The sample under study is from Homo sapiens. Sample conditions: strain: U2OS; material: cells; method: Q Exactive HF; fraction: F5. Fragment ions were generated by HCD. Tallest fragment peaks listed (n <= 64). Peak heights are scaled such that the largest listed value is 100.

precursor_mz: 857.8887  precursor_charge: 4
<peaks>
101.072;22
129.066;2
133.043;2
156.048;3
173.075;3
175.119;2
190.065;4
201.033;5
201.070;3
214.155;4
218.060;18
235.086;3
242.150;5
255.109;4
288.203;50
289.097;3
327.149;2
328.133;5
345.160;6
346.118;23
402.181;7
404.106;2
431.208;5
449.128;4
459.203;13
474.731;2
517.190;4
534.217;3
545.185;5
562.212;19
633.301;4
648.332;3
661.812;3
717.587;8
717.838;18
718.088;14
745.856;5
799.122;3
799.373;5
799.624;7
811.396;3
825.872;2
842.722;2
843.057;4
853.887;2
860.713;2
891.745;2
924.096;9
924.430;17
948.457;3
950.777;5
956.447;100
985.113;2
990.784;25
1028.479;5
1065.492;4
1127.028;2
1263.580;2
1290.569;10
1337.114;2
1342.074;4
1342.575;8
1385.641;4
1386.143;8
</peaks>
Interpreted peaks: 175.119 is y(1) +R | 288.203 is y(2) +L | 648.332 is y(6) | 811.396 is y(7) +Y | 948.457 is y(8) +H | 474.731 is y(8)++ | 633.301 is y(11)++ +PGY | 661.812 is y(12)++ +G | 745.856 is y(14)++ +PA | 825.872 is y(15)++ +C(cam) | 1127.028 is y(20)++ | 1263.580 is y(23)++ +GSE | 842.722 is y(23)+++ | 1337.114 is y(24)++ +F | 891.745 is y(24)+++ | 1385.641 is y(25)++ +P | 924.096 is y(25)+++ | 956.447 is y(26)+++ +P | 289.097 is b(2) +C(cam)Q | 402.181 is b(3) +L | 562.212 is b(4) +C(cam) | 545.185 is b(4)-NH3 | 133.043 is a(1) | 534.217 is a(4) | 129.066 is internal-AG | 214.155 is internal-QL-CO | 242.150 is internal-QL | 459.203 is internal-HYSA | 101.072 is immonium Q | 843.057 is y(23)+++ M+1 | 924.430 is y(25)+++ M+1 | 1386.143 is y(25)++ M+1
Candidates:
#1 C(cam)QLC(cam)PPFGSEGFREIC(cam)PAGPGYHYSASDLR	near certain
Chemical formula: C149H218N42O46S3 | Calculated mass: 3427.5173 Da | Precursor mass error: +2.5 ppm | Intensity explained: 60% | From protein: Latent-transforming growth factor beta-binding protein 4 (LTBP4, Q8N2S1) | Neutral mass: 3427.526 Da | Stretches of unproven order: C1-Q2, G8-E10, G11-I15, P17-A18, P20-Y22, S25-D28